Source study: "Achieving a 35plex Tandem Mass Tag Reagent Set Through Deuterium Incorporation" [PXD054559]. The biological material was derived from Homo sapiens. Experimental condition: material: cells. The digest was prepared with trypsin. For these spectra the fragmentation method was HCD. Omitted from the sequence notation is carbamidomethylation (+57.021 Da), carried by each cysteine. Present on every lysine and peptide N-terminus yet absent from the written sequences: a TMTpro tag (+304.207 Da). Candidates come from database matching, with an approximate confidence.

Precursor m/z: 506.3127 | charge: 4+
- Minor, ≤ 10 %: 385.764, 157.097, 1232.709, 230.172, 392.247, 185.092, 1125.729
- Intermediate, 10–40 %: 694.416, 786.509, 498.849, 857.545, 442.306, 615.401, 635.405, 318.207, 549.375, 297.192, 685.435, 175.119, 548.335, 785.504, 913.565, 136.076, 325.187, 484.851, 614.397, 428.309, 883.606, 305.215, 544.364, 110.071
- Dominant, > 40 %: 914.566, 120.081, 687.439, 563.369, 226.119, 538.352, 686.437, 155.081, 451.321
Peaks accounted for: {"y1 +K": 451.321, "y2 +S": 538.352, "y3 +P": 635.405, "y3 2+": 318.207, "b4 2+": 385.764, "b5 +L": 883.606, "b5 2+": 442.306, "b6 2+ +I": 498.849, "b7 +E": 1125.729, "b7 2+": 563.369, "b9 2+ +FD": 694.416, "immonium F": 120.081, "intact tag": 305.215}
Peptide candidates:
* RPVLLIEFDPSK: 99%
Modifications: only the fixed ones
Elemental formula: C82[13C]14H158N18[15N]4O24
Error: +2.3 ppm
Explained intensity: 39%
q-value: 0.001
Protein: DNA repair endonuclease XPF (ERCC4, Q92889)
Taxon: Homo sapiens
Stretches of unproven order: R1-L4, F8-D9